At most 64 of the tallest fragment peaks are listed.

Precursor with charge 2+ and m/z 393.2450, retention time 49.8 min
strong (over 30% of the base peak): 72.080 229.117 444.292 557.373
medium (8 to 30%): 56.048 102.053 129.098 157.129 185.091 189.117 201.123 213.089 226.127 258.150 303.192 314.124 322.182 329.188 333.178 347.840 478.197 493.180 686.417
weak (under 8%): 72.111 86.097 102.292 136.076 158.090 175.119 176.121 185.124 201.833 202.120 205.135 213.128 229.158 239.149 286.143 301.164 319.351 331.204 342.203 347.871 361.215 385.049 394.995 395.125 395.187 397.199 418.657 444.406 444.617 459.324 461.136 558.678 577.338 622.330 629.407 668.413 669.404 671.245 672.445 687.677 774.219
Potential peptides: {"VELLGVR": "probable, 90%"}
PTMs: none
Formula: C35H64N10O10
Calculated mass: 784.4807 Da
Share of listed intensity explained: 46%
Cleavages seen: 5 of 6
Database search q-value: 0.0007
Observed mass: 784.475 Da
Peak labels:
- imm(V), 72.080
- b2, 229.117
- y5, 557.373
- y4, 444.292
- a2, 201.123
- y6, 686.417
- y3, 331.204
- y6-H2O, 668.413
- y6-NH3, 669.404
- y1, 175.119
- b3, 342.203
- y1-NH3, 158.090
- imm(L/I), 86.097

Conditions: The sample material stems from Haloferax mediterranei ATCC 33500. Recorded for this sample: strain: R-4 (ATCC 33500); material: membrane fraction (detergent micelles); genotype: wild type; treatment: anaerobic with 50 mM nitrate (denitrifying); time: 6 days anaerobic incubation; medium: 20% salt water with 0.5% yeast extract; extract: Triton X-100 solubilised membrane proteins; method: reversed-phase peptide LC, positive ESI QTOF, Auto MS/MS. Proteins were subjected to digestion with trypsin. Tandem mass spectra were obtained by CID.